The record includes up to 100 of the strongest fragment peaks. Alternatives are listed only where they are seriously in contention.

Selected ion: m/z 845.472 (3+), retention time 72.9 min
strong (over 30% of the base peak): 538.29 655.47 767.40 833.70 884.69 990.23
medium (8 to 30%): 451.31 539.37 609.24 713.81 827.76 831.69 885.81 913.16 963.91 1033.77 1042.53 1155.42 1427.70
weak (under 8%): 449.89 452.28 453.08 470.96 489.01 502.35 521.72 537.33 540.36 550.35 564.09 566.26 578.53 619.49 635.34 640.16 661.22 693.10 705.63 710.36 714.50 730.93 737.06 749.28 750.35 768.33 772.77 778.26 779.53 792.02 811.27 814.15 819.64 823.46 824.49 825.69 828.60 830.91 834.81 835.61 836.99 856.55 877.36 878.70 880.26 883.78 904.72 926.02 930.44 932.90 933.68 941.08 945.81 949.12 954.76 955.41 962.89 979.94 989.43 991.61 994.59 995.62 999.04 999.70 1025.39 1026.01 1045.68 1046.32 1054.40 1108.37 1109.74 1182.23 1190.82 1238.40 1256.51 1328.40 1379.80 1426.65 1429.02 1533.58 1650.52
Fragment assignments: 451.31 -> y1 | 538.29 -> y2 | 609.24 -> y3 | 710.36 -> y4 | 767.40 -> y5 | 994.59 -> y7 | 1379.80 -> y11 | 1042.53 -> b7 | 1155.42 -> b8 | 1426.65 -> b11 | 713.81 -> b11^2 | 827.76 -> b13^2 | 884.69 -> b14^2 | 913.16 -> b15^2 | 655.47 -> b10-18^2 | 990.23 -> b17-18^2 | 1033.77 -> b18-18^2 | 963.91 -> y16^2 or b16^2 | 452.28 -> y1 M+1 | 539.37 -> y2 M+1 | 768.33 -> y5 M+1 | 995.62 -> y7 M+1
Rank 1: (+304.21)-SDTGLYTITAVNNLGTASK(+304.21)
P(correct): 99%
Close rivals: nothing close
Mods: a TMTpro tag on the N-terminus and a TMTpro tag on K19; Formula: C98[13C]14H186N24[15N]4O37; Share of listed intensity explained: 55%; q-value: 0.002; From protein: Titin (TTN, Q8WZ42); Species: Homo sapiens; Observed mass: 2533.394 Da

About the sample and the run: Taxonomy: Homo sapiens. Protein digestion was performed with trypsin. Acquisition: CID on Orbitrap Fusion Lumos. Fragment m/z values are accurate only to about 0.5.